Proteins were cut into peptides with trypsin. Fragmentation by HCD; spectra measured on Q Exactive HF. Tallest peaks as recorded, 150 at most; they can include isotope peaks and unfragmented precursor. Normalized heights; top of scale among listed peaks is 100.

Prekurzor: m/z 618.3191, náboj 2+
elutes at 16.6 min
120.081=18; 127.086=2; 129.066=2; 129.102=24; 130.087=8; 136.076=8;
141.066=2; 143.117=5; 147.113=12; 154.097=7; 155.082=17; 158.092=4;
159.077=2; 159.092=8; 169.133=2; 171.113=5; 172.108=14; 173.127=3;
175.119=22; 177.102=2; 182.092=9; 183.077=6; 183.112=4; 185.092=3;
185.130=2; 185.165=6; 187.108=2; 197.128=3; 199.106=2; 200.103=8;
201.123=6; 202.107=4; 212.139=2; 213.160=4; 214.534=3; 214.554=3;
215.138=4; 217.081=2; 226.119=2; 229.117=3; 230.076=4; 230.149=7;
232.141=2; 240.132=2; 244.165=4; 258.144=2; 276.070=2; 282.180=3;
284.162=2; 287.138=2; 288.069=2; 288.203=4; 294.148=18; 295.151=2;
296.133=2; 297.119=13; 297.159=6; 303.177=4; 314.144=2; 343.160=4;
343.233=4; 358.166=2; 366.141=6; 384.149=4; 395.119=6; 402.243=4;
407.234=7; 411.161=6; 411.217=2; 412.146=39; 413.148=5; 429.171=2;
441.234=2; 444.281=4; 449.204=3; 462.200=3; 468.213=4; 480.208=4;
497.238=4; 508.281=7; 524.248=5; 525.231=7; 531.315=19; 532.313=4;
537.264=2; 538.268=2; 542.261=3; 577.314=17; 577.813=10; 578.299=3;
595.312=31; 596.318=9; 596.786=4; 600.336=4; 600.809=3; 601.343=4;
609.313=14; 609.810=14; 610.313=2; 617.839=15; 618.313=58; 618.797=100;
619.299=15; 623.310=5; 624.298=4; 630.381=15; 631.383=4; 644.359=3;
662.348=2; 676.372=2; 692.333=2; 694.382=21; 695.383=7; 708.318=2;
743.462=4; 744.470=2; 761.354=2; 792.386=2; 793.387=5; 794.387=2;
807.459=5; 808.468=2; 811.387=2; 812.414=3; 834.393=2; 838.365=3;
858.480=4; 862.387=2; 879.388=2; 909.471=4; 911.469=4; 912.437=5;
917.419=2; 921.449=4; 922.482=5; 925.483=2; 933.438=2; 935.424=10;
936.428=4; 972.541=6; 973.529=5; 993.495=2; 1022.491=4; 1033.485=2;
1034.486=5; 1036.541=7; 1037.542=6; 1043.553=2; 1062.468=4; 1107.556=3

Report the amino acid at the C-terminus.
Lysine, written K.

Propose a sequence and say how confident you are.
{"QANDLVSTLM[Oxidation]K": 0.99}

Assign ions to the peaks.
ion	m/z
y1+	147.113
y2+	294.148
y3+	407.234
y4+	508.281
y5+	595.312
y6+	694.382
y7+	807.459
y8+	922.482
y9+	1036.541
y10+	1107.556
b2+	200.103
b3+	314.144
b4+	429.171
b5+	542.261
y1-H2O+	129.102
y1-NH3+	130.087
y2-CH4SO+	230.149
y3-CH4SO+	343.233
y4-CH4SO+	444.281
y5-CH4SO+	531.315
y6-CH4SO+	630.381
y6-H2O+	676.372
y7-CH4SO+	743.462
y9-CH4SO+	972.541
b2-H2O+	182.092
b2-NH3+	183.077
b3-H2O+	296.133
b3-NH3+	297.119
b4-H2O+	411.161
b4-NH3+	412.146
b5-H2O+	524.248
b5-NH3+	525.231
b6-H2O+	623.310
b6-NH3+	624.298
b8-H2O+	811.387
a2+	172.108
p-H2O++	609.313
p-NH3++	609.810
internal LV-CO	185.165
internal VS	187.108
internal TL-H2O	197.128
internal DL-CO	201.123
internal LV	213.160
internal TL	215.138
internal DL	229.117
internal ND	230.076
internal NDL	343.160
internal STLM[Oxidation]	449.204
y2+ 13C	295.151
b4-NH3+ 13C	413.148
y5-CH4SO+ 13C	532.313
y5+ 13C	596.318
p-NH3++ 13C	610.313
y6-CH4SO+ 13C	631.383
y6+ 13C	695.383
y7-CH4SO+ 13C	744.470
y7+ 13C	808.468
y9+ 13C	1037.542